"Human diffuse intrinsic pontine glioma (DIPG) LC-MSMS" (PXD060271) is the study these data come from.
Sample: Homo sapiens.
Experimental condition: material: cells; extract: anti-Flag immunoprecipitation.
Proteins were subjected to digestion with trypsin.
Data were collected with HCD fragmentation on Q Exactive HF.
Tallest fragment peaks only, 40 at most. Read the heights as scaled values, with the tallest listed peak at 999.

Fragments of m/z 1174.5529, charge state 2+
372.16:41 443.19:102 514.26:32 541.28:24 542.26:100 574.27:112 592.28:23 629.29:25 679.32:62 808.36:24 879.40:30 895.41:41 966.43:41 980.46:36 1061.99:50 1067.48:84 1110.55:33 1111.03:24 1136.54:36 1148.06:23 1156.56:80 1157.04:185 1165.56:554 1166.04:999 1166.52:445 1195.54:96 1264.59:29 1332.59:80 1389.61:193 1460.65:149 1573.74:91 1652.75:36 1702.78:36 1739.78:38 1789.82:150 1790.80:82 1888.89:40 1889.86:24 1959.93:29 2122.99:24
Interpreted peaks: 1166.04 parent-17^2+; 1165.56 parent-18^2+; 1389.61 y13; 1789.82 y17; 1460.65 y14; 574.27 y5-18; 443.19 b4-17; 542.26 b5-17; 1195.54 y11; 1573.74 y15; 1067.48 y10; 1332.59 y12; 679.32 y6; 1061.99 y20^2+; 966.43 y9; 895.41 y17^2+; 372.16 b3-17; 1888.89 y18; 1739.78 b17-17; 1702.78 y16; 1136.54 b11-17; 1652.75 b16-17; 980.46 y19^2+; 879.40 y8; 1959.93 y19; 1264.59 b12-17; 629.29 b6-17; 808.36 y7; 541.28 b5-18; 2122.99 y20; 592.28 y5
Shortlist: {"QPYAVSELAGHQTSAESW(+15.99)GTGR": "more likely than not"}
Observed mass: 2347.091 Da